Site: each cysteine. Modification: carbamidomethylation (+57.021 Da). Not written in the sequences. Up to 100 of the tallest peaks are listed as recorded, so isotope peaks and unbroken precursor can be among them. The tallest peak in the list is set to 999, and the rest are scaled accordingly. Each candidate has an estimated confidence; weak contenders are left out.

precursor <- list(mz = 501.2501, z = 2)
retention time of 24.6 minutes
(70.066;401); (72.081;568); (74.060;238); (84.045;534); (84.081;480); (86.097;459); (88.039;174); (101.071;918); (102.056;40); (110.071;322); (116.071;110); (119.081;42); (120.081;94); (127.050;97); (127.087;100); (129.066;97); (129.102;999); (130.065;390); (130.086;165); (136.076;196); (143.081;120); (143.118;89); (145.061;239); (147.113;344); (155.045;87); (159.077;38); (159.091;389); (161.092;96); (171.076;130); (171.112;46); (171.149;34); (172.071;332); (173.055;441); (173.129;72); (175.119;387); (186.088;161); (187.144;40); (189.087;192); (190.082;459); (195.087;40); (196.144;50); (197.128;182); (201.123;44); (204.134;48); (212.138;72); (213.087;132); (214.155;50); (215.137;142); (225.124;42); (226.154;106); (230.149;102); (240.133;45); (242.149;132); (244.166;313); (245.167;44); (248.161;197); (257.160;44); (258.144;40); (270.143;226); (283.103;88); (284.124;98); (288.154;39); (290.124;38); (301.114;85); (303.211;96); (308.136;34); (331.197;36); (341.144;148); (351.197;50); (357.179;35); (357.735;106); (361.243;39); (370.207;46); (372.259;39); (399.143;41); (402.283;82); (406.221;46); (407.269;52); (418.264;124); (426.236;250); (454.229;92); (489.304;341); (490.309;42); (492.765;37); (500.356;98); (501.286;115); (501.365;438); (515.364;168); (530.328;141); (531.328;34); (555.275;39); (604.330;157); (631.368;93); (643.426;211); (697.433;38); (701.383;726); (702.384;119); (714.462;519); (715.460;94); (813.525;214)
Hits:
1. DGQPDAGLTK | 99%
Molecular formula: C41H68N12O17; Precursor mass error: +3.1 ppm; Bonds covered: 8 of 9; Protein: RRM domain-containing protein (DPMN_081978, A0A9D4BIB9); Protein positions: 536-545; Protein's organism: Dreissena polymorpha
Annotated peaks: imm. P at 70.07 | imm. T at 74.06 | imm. Q-17 at 84.05 | imm. K-17 at 84.08 | imm. L/I at 86.10 | a1 at 88.04 | imm. Q at 101.07 | y1-18 at 129.10 | y1-17 at 130.09 | a2 at 145.06 | y1 at 147.11 | b2-18 at 155.05 | b2 at 173.06 | y2-18 at 230.15 | int AGL at 242.15 | y2 at 248.16 | b3-18 at 283.10 | int PDA at 284.12 | b3 at 301.11 | int QPD at 341.14 | y7^2 at 351.20 | int DAGL at 357.18 | y3 at 361.24 | y8-18^2 at 406.22 | y4 at 418.26 | int PDAGL at 454.23 | y5 at 489.30 | y5+i at 490.31 | int PDAGLT at 555.28 | y6 at 604.33 | y7 at 701.38 | y7+i at 702.38

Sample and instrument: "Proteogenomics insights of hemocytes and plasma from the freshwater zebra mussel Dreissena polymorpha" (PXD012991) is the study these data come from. Origin (species): Dreissena polymorpha. Proteolysis was carried out with trypsin. The peptides were measured on Q Exactive.